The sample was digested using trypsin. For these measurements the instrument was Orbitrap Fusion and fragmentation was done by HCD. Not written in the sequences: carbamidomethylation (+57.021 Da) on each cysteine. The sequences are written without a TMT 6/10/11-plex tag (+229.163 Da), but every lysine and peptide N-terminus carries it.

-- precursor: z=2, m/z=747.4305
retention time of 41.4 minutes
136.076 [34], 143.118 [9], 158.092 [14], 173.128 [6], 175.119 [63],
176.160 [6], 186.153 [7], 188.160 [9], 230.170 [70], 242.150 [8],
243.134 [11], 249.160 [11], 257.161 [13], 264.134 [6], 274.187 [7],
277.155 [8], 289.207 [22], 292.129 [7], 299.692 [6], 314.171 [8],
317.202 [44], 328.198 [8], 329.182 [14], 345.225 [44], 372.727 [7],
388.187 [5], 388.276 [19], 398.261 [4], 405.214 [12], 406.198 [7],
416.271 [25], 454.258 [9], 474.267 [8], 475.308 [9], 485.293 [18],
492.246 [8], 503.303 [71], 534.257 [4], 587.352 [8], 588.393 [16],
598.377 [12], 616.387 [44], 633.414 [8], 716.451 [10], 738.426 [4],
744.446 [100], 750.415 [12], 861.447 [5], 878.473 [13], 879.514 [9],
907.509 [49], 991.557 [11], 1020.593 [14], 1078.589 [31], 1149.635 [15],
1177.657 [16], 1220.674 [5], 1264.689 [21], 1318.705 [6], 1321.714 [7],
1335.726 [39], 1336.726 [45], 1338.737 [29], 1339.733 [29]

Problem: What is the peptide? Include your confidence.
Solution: SVSIQYLEAVR
ID confidence: 0.99
Other possibilities: nothing close

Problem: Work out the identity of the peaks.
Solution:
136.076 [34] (immonium Y), 143.118 [9] (unassigned), 158.092 [14] (y1-NH3), 173.128 [6] (unassigned), 175.119 [63] (y1),
176.160 [6] (unassigned), 186.153 [7] (unassigned), 188.160 [9] (unassigned), 230.170 [70] (intact tag), 242.150 [8] (IQ internal),
243.134 [11] (LE internal), 249.160 [11] (YL-CO internal), 257.161 [13] (y2-NH3), 264.134 [6] (QY-CO internal), 274.187 [7] (y2),
277.155 [8] (YL internal), 289.207 [22] (a1), 292.129 [7] (QY internal), 299.692 [6] (unassigned), 314.171 [8] (LEA internal),
317.202 [44] (b1), 328.198 [8] (y3-NH3), 329.182 [14] (SIQ internal), 345.225 [44] (y3), 372.727 [7] (unassigned),
388.187 [5] (YLE-H2O internal), 388.276 [19] (a2), 398.261 [4] (b2-H2O), 405.214 [12] (IQY internal), 406.198 [7] (YLE internal),
416.271 [25] (b2), 454.258 [9] (unassigned), 474.267 [8] (y4), 475.308 [9] (a3), 485.293 [18] (b3-H2O),
492.246 [8] (SIQY internal), 503.303 [71] (b3), 534.257 [4] (QYLE internal), 587.352 [8] (y5), 588.393 [16] (a4),
598.377 [12] (b4-H2O), 616.387 [44] (b4), 633.414 [8] (unassigned), 716.451 [10] (a5), 738.426 [4] (parent-H2O++),
744.446 [100] (b5), 750.415 [12] (y6), 861.447 [5] (y7-NH3), 878.473 [13] (y7), 879.514 [9] (a6),
907.509 [49] (b6), 991.557 [11] (y8), 1020.593 [14] (b7), 1078.589 [31] (y9), 1149.635 [15] (b8),
1177.657 [16] (y10), 1220.674 [5] (b9), 1264.689 [21] (unassigned), 1318.705 [6] (unassigned), 1321.714 [7] (unassigned),
1335.726 [39] (unassigned), 1336.726 [45] (unassigned), 1338.737 [29] (unassigned), 1339.733 [29] (unassigned)